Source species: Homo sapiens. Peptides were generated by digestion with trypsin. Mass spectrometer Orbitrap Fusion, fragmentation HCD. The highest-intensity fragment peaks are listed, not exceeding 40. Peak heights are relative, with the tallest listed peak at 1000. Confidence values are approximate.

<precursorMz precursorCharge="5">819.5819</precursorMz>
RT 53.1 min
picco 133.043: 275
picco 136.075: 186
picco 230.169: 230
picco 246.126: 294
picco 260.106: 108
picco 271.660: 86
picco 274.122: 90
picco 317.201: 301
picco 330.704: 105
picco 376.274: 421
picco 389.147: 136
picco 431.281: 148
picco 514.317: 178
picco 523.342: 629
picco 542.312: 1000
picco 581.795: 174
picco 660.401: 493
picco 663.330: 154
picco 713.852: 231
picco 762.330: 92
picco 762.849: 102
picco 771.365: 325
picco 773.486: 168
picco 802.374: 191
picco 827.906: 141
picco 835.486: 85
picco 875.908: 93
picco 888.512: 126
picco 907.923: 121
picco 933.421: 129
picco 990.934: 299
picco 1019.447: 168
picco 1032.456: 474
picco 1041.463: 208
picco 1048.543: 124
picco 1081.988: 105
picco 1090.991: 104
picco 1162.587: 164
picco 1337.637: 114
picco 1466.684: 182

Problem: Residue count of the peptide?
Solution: 30 residues in total.

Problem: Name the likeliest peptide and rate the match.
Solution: (tmt)-SPQPPVEEEDEHFDDTVVC(cam)LDTYNC(cam)DLHFK(tmt)
Confidence: 0.99
Other possibilities: -

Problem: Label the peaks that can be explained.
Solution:
imm. C(cam)	133.04
imm. Y	136.08
intact tag	230.17
internal C(cam)L-CO	246.13
internal VC(cam)	260.11
internal C(cam)L	274.12
b1	317.20
y3^2+	330.70
y1	376.27
internal C(cam)LD	389.15
a3	514.32
y2	523.34
b3	542.31
y7^2+	581.80
y3	660.40
y8^2+	663.33
y9^2+	713.85
y10-NH3^2+	762.85
y10^2+	771.37
y4	773.49
b12^2+	802.37
y11^2+	827.91
b6	835.49
b13^2+	875.91
y5	888.51
y12^2+	907.92
b14^2+	933.42
b15^2+	990.93
b16-H2O^2+	1032.46
b16^2+	1041.46
y6	1048.54
b17-H2O^2+	1081.99
b17^2+	1090.99
y7	1162.59
b10	1337.64
b11	1466.68

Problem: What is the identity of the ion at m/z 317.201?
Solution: Ion: b1. m/z: 317.201. Corresponds to the first residue (S), charge 1+.

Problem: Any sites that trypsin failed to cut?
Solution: The peptide contains none.

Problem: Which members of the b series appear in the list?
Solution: b1, b3, b6, b10, b11, b12, b13, b14, b15, b16 and b17.

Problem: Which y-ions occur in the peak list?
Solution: y1, y2, y3, y4, y5, y6, y7, y8, y9, y10, y11 and y12.